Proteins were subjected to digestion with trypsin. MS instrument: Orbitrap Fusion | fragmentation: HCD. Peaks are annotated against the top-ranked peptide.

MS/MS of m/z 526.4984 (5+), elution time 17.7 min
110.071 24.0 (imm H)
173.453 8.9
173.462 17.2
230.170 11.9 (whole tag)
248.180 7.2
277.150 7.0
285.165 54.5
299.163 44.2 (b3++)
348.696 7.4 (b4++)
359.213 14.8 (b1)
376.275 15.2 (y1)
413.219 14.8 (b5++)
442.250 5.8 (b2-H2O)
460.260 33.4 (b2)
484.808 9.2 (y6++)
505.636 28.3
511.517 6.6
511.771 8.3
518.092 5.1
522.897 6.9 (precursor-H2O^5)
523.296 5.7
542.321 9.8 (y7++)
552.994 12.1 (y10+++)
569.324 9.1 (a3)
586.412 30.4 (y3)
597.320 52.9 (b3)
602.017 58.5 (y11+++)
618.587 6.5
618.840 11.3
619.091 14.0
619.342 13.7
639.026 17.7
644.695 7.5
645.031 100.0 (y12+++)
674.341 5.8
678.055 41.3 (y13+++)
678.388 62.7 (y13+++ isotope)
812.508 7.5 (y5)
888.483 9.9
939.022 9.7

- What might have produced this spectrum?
  [TMT6plex]-ETHVEFSK[TMT6plex]EDRPEPIK[TMT6plex] (prob. 99%)

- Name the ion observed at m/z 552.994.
  The ion at m/z 552.994 is y10+++, corresponding to the last 10 residues (SKEDRPEPIK), charge 3+.

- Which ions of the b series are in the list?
  b1, b2, b3, b4 and b5.

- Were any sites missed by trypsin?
  1, C-terminal to K8.

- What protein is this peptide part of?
  Sterile alpha motif domain-containing protein 15 (SAMD15, Q9P1V8), residues 414 to 429.